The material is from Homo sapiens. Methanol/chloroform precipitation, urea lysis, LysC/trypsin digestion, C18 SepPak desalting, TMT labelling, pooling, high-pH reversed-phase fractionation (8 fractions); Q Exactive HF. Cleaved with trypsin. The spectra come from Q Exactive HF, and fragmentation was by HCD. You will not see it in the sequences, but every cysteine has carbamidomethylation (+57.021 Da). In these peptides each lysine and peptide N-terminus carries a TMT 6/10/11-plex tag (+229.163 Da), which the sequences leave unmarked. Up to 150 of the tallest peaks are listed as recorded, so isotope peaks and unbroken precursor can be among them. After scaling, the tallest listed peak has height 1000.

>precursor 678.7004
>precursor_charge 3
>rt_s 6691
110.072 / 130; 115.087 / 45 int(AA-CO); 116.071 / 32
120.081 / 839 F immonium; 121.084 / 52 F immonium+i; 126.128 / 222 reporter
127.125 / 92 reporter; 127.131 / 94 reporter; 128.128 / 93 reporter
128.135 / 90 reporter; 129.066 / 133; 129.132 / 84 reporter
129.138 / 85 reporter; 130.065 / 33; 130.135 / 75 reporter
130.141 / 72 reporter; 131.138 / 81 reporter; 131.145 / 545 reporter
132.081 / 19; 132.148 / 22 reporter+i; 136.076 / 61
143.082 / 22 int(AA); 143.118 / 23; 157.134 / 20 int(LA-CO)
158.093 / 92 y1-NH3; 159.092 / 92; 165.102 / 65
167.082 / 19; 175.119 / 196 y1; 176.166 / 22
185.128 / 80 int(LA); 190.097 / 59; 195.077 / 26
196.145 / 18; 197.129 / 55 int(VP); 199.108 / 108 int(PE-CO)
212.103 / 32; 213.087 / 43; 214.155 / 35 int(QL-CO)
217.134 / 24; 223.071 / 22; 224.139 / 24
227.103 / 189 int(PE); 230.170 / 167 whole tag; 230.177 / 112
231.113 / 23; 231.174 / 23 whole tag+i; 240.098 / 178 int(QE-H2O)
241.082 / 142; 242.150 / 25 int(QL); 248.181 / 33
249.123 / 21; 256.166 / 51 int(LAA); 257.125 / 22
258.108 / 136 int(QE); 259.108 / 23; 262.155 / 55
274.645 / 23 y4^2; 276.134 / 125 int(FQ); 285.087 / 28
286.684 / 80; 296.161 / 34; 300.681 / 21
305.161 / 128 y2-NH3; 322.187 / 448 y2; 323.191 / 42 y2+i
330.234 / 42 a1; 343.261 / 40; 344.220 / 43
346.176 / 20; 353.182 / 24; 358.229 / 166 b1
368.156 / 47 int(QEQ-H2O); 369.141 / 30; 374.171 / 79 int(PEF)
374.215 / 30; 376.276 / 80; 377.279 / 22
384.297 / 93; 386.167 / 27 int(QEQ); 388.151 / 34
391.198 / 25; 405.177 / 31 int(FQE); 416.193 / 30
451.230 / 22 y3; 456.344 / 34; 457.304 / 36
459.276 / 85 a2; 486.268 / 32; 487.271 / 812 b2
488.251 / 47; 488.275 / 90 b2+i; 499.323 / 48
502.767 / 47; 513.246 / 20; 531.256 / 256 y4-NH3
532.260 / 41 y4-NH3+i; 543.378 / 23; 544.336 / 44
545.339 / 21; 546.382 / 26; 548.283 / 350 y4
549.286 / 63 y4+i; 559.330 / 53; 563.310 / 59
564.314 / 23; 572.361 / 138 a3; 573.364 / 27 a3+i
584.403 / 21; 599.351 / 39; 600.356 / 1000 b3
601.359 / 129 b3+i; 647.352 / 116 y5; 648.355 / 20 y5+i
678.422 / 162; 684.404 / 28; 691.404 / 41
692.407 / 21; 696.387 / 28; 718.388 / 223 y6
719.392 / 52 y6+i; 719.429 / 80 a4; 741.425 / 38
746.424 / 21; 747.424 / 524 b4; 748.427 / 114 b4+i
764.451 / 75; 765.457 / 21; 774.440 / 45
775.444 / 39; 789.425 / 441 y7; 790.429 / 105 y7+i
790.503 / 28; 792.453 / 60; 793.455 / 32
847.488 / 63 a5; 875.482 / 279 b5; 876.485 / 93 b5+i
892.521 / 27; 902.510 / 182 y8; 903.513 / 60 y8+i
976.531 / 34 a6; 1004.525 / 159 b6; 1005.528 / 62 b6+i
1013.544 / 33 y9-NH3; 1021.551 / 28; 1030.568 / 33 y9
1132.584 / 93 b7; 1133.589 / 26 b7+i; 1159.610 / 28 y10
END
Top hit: QEIFQEQLAAVPEFR 99%
Modified residues: only the fixed ones | Formula: C90[13C]4H145N22[15N]O27 | Precursor error: +0.4 ppm | Share of listed intensity explained: 77% | Bond coverage: 14 of 14 | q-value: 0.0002 | Protein's organism: Homo sapiens | Order taken from the database: none